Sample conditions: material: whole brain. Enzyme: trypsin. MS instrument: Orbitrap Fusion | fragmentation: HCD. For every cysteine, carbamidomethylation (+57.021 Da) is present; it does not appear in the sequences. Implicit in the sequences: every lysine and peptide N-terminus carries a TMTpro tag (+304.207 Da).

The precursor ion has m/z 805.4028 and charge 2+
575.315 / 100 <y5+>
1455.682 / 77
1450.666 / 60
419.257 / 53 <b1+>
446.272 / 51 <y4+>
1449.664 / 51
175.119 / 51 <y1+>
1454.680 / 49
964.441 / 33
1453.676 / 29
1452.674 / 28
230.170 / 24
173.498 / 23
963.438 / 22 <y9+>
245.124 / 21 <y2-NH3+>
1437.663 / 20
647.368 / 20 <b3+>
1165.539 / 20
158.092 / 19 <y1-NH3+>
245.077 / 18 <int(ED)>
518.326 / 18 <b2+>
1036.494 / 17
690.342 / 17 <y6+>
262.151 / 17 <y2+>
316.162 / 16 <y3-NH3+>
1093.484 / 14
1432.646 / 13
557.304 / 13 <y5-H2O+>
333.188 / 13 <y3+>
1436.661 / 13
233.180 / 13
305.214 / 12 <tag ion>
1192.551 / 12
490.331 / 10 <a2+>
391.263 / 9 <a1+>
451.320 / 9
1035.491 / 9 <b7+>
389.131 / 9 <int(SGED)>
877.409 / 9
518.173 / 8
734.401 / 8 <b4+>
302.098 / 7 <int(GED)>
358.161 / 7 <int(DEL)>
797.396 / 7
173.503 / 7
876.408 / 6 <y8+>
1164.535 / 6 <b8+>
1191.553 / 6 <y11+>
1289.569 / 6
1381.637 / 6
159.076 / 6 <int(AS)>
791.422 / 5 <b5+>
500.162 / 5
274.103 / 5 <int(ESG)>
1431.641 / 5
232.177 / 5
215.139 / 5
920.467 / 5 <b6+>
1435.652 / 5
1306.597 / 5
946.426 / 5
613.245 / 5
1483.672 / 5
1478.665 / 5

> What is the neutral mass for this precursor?
1608.791 Da. Working: subtract the proton mass 1.00728 from the m/z, then multiply by 2.

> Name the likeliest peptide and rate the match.
NVESGEDELASR
Probability: 0.99

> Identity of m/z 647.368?
At m/z 647.368 the ion is b3+, which denotes the first 3 residues (NVE), charge 1+.